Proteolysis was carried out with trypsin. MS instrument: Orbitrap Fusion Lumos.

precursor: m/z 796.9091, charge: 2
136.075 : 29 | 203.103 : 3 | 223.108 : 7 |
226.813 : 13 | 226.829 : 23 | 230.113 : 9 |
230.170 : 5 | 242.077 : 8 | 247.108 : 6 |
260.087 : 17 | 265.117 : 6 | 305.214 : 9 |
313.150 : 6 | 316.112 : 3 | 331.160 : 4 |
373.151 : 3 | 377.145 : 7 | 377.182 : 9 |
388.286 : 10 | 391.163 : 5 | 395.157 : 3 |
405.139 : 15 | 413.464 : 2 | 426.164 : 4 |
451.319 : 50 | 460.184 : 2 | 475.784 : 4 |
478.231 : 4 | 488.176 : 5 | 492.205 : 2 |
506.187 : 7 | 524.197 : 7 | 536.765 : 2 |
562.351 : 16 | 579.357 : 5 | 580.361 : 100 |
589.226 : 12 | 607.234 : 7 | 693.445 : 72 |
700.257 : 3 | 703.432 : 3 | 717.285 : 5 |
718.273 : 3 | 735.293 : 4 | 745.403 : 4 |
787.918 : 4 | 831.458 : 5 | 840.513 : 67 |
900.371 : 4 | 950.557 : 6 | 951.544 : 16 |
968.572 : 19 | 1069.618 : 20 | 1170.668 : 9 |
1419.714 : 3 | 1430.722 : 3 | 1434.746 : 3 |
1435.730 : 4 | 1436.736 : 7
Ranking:
1) DGSYTTQFIEK[+304.2071] (prob. 99%)
Modifications: a TMTpro tag on K11
Formula: C65[13C]7H110N14[15N]2O24
Error: -1.1 ppm
Share of listed intensity explained: 77%
Bond coverage: 8 of 10
Source protein: Pyruvate carboxylase (Bd3861, Q6MGR3)
Residues: 435-445
Protein's organism: Bdellovibrio bacteriovorus
Neutral mass: 1591.804 Da
Order not shown by the fragments: D1-S3
Labelled peaks:
mz,ion
136.075,immonium Y
203.103,int(TT)
230.113,int(TQ)
242.077,b_3-H2O
247.108,int(YT-H2O)
260.087,b_3
265.117,int(YT)
305.214,tag ion
313.150,int(TTQ-H2O)
331.160,int(TTQ)
377.182,int(TQF)
405.139,b_4-H2O
451.319,y_1
475.784,y_5-H2O²⁺
478.231,int(TTQF)
506.187,b_5-H2O
524.197,b_5
562.351,y_2-H2O
580.361,y_2
607.234,b_6-H2O
693.445,y_3
735.293,b_7-H2O
840.513,y_4
900.371,b_8
950.557,y_5-H2O
951.544,y_5-NH3
968.572,y_5
1069.618,y_6
1170.668,y_7